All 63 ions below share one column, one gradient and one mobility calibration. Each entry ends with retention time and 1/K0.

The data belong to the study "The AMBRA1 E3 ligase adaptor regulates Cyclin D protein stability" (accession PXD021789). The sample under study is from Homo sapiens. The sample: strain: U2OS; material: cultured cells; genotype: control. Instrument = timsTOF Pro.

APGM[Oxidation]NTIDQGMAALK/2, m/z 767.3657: 17.7 min, 1/K0 1.022
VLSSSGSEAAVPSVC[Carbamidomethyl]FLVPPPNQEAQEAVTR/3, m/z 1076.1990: 27.9 min, 1/K0 1.120
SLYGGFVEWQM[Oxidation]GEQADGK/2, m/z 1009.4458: 23.3 min, 1/K0 1.161
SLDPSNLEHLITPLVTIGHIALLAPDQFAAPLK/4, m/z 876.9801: 44.4 min, 1/K0 0.958
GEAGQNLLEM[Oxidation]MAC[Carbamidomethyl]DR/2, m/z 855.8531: 21.7 min, 1/K0 1.079
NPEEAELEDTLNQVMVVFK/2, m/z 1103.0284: 38.4 min, 1/K0 1.189
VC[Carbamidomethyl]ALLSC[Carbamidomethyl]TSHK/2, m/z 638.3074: 9.7 min, 1/K0 0.969
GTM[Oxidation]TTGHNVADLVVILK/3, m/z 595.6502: 23.5 min, 1/K0 0.882
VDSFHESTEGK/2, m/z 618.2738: 1.9 min, 1/K0 0.915
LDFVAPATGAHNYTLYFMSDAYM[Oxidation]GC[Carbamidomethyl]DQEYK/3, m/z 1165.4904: 29.7 min, 1/K0 1.111
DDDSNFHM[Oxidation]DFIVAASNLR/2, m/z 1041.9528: 23.7 min, 1/K0 1.197
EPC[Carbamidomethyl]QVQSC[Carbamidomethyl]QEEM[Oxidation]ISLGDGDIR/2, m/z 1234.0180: 18.2 min, 1/K0 1.253
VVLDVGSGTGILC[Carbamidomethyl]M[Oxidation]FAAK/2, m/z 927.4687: 28.7 min, 1/K0 1.243
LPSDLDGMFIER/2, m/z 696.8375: 23.7 min, 1/K0 0.987
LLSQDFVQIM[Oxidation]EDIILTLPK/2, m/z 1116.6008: 41.7 min, 1/K0 1.262
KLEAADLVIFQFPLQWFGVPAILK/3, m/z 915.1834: 45.9 min, 1/K0 0.969
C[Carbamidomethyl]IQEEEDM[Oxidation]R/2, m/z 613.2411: 3.8 min, 1/K0 0.890
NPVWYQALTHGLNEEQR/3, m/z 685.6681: 24.4 min, 1/K0 0.946
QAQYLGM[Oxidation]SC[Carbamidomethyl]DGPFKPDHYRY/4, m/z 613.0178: 17.2 min, 1/K0 0.879
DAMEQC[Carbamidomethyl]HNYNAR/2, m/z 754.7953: 4.6 min, 1/K0 0.987
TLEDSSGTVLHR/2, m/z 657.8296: 9.6 min, 1/K0 0.978
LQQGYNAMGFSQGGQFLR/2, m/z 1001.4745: 22.8 min, 1/K0 1.166
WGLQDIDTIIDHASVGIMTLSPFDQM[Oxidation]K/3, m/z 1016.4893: 43.1 min, 1/K0 1.084
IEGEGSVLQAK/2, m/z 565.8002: 10.4 min, 1/K0 0.907
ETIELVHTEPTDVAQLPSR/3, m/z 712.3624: 20.7 min, 1/K0 0.913
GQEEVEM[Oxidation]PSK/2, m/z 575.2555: 0.6 min, 1/K0 0.873
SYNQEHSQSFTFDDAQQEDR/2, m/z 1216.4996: 13.7 min, 1/K0 1.231
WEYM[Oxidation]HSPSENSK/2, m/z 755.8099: 6.9 min, 1/K0 1.005
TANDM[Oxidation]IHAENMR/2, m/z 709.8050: 5.9 min, 1/K0 0.966
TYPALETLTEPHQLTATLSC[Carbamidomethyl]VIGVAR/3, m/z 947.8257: 34.4 min, 1/K0 1.056
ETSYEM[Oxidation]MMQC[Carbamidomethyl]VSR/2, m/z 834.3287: 18.7 min, 1/K0 1.046
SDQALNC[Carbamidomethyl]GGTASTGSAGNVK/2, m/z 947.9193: 7.6 min, 1/K0 1.117
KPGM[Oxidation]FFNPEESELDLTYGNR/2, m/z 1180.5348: 22.8 min, 1/K0 1.256
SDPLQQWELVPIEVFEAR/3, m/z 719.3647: 39.6 min, 1/K0 0.971
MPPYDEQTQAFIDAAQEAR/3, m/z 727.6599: 24.7 min, 1/K0 0.979
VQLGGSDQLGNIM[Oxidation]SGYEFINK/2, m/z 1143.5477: 24.6 min, 1/K0 1.261
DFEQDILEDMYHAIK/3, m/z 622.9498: 35.1 min, 1/K0 0.905
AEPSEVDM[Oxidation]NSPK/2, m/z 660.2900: 4.6 min, 1/K0 0.945
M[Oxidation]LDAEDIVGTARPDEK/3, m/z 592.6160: 17.1 min, 1/K0 0.913
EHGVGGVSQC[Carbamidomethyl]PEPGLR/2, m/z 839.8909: 10.6 min, 1/K0 1.043
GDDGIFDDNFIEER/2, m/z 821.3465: 23.6 min, 1/K0 1.053
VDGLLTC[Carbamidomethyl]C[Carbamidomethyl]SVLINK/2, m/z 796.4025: 22.4 min, 1/K0 1.070
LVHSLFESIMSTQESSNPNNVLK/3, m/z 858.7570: 27.0 min, 1/K0 0.992
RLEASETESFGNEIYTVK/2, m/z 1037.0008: 18.8 min, 1/K0 1.216
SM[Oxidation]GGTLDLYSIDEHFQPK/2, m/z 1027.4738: 23.3 min, 1/K0 1.233
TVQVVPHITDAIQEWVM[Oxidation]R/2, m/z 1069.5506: 29.6 min, 1/K0 1.248
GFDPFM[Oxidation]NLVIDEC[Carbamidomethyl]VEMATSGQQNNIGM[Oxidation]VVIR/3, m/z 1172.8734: 36.8 min, 1/K0 1.137
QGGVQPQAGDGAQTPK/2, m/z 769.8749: 5.7 min, 1/K0 0.997
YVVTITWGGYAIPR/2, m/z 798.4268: 28.1 min, 1/K0 1.160
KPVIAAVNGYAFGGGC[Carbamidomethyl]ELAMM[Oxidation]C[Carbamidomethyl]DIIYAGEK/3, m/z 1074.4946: 31.8 min, 1/K0 1.079
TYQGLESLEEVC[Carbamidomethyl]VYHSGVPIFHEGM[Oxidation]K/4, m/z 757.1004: 26.2 min, 1/K0 0.981
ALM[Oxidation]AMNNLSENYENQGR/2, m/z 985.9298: 16.1 min, 1/K0 1.143
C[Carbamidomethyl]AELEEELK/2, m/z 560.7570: 12.3 min, 1/K0 0.920
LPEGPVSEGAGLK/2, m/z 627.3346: 11.5 min, 1/K0 0.941
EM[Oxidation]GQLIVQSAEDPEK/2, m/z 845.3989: 14.4 min, 1/K0 1.070
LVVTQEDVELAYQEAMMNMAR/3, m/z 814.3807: 34.6 min, 1/K0 1.060
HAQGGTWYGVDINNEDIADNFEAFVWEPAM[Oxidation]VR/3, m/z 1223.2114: 35.4 min, 1/K0 1.129
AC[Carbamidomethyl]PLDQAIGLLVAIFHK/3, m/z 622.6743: 45.9 min, 1/K0 0.912
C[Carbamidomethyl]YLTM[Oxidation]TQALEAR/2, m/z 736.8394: 15.8 min, 1/K0 1.040
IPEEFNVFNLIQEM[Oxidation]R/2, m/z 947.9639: 33.6 min, 1/K0 1.132
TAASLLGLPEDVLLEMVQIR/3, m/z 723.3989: 44.5 min, 1/K0 0.967
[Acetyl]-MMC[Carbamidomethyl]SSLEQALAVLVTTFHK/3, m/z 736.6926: 47.0 min, 1/K0 0.994
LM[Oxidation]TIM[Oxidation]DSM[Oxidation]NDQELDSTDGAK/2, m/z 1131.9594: 13.3 min, 1/K0 1.220